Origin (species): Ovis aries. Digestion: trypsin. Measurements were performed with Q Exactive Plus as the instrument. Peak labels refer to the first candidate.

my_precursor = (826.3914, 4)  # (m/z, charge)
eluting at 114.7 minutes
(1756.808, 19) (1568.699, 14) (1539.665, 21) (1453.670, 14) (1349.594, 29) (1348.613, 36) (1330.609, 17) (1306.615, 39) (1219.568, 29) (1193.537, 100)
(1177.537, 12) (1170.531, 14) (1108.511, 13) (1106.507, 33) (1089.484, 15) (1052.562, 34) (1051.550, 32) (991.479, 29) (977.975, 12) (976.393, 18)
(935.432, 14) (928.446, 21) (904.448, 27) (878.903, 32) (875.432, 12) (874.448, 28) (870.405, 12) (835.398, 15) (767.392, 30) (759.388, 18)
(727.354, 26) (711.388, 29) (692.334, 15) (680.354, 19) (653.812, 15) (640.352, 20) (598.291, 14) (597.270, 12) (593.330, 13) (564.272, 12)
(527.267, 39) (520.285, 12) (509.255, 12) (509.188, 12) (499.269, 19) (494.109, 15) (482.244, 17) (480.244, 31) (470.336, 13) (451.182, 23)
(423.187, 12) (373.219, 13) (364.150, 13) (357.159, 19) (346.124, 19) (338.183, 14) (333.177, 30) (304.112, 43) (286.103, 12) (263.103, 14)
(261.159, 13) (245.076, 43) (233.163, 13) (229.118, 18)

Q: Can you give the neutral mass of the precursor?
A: 3301.536 Da, from (m/z − 1.00728) × 4.

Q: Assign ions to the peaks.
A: y3 at 333.177 | y4 at 480.244 | y5 at 593.330 | y6 at 680.354 | y7 at 767.392 | y8 at 904.448 | y9 at 991.479 | y10 at 1106.507 | y11 at 1193.537 | y11²⁺ at 597.270 | y12 at 1306.615 | y12²⁺ at 653.812 | y13 at 1453.670 | y13²⁺ at 727.354 | y14 at 1568.699 | y15²⁺ at 835.398 | y16 at 1756.808 | y16²⁺ at 878.903 | y17²⁺ at 928.446 | y18²⁺ at 977.975 | b4 at 357.159 | b6 at 527.267 | b7 at 640.352 | b8 at 711.388 | b9 at 874.448 | b12 at 1219.568 | b13 at 1348.613 | y10-NH3 at 1089.484 | y16-NH3²⁺ at 870.405 | b6-H2O at 509.255 | b13-H2O at 1330.609 | a6 at 499.269 | internal-EV at 229.118 | internal-FL-CO at 233.163 | internal-ED at 245.076 | internal-FL at 261.159 | internal-DF at 263.103 | internal-STD-H2O at 286.103 | internal-STD at 304.112 | internal-TED at 346.124 | internal-TDF at 364.150 | internal-STDF at 451.182 | internal-YTED at 509.188

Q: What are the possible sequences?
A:
#1 GPMAGILAYTEDEVVSTDFLSDSHSSIFDAK | 99%